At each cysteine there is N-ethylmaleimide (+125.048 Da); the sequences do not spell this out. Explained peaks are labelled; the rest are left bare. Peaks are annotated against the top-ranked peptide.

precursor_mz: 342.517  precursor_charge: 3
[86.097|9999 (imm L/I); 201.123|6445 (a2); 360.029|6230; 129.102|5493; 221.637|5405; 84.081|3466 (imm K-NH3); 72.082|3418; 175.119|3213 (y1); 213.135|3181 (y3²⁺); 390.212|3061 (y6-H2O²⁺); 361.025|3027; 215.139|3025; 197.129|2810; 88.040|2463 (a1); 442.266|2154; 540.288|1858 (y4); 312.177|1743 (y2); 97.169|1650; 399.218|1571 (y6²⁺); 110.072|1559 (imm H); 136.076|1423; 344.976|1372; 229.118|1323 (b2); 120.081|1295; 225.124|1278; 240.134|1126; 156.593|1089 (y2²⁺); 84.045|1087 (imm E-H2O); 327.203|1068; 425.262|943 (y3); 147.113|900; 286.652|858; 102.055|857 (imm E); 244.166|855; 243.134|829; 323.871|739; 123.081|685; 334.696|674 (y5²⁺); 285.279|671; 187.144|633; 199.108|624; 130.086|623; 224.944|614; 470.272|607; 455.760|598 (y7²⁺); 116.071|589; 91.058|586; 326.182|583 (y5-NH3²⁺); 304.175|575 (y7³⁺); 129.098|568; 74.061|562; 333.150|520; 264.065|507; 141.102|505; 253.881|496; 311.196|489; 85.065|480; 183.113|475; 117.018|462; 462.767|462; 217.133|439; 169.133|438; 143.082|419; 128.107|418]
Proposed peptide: DLEKDLHR (near certain, 99%)
PTMs: none | Calculated mass: 1024.5302 Da | Matched intensity: 44% | Bonds covered: 7 of 7 | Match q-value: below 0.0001 | Neutral mass: 1024.529 Da

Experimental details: The sample was obtained from Drosophila melanogaster. Sample conditions: strain: S2R+; material: cells; genotype: control knockdown (lacZ dsRNA). Digestion of the proteins employed trypsin. Instrument: Q Exactive Plus, HCD.